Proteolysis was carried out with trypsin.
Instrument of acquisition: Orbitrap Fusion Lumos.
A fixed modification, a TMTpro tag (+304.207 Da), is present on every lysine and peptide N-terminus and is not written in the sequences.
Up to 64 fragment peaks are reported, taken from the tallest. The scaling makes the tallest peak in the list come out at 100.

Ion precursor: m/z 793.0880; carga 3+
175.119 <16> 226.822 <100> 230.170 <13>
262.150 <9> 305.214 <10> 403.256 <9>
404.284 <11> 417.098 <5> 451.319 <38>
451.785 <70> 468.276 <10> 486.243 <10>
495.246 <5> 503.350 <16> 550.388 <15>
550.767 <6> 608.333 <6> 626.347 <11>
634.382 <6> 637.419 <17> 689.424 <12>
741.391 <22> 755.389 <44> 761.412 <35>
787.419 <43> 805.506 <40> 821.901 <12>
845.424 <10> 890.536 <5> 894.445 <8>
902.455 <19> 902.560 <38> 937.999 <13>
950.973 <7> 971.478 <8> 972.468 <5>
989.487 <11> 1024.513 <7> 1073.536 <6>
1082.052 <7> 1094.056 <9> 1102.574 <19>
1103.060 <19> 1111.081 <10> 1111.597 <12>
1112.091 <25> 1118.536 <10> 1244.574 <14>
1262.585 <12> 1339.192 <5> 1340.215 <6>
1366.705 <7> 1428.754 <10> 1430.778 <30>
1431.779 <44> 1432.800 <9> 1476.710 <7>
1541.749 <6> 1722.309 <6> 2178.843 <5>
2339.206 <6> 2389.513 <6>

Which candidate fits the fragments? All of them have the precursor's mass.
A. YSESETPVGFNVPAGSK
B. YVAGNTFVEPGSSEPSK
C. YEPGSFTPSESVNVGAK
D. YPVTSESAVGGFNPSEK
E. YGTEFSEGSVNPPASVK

E; YGTEFSEGSVNPPASVK.

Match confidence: very high, 99%
Ions assigned:
451.785 y6^2
755.389 b4
787.419 prec-NH3^3
805.506 y5
902.560 y6
451.319 y1
902.455 b5
637.419 y3
550.388 y2
1244.574 b9-H2O
1262.585 b9
989.487 b6
626.347 b3
468.276 b1
305.214 tag ion
1118.536 b7
403.256 y5^2
971.478 b6-H2O
608.333 b3-H2O